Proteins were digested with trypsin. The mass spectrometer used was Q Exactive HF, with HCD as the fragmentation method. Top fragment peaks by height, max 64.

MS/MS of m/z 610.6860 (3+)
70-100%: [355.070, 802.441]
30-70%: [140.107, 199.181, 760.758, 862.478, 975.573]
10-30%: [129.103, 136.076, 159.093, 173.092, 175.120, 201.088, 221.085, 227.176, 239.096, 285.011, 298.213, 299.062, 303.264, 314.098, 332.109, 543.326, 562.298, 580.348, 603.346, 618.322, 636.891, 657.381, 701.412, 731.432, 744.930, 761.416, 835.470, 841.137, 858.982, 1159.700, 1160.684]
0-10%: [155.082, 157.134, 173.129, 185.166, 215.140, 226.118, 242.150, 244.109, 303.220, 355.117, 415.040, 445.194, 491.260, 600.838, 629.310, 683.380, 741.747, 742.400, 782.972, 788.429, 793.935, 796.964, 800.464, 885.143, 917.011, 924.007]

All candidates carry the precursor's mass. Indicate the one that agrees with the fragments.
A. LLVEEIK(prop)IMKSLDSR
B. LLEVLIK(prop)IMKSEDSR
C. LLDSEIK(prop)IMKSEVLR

The answer is C, LLDSEIK(prop)IMKSEVLR. b and y ion matches: 4 for A, 4 for B and 12 for C.

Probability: 90%
Interpreted peaks: 175.12 (y1); 603.35 (y5); 862.48 (y7); 975.57 (y8); 1159.70 (y9); 580.35 (y9(2+)); 636.89 (y10(2+)); 701.41 (y11(2+)); 744.93 (y12(2+)); 802.44 (y13(2+)); 858.98 (y14(2+)); 227.18 (b2); 793.94 (y13-NH3(2+)); 199.18 (a2); 314.10 (int DSE-H2O); 332.11 (int DSE); 445.19 (int LDSE)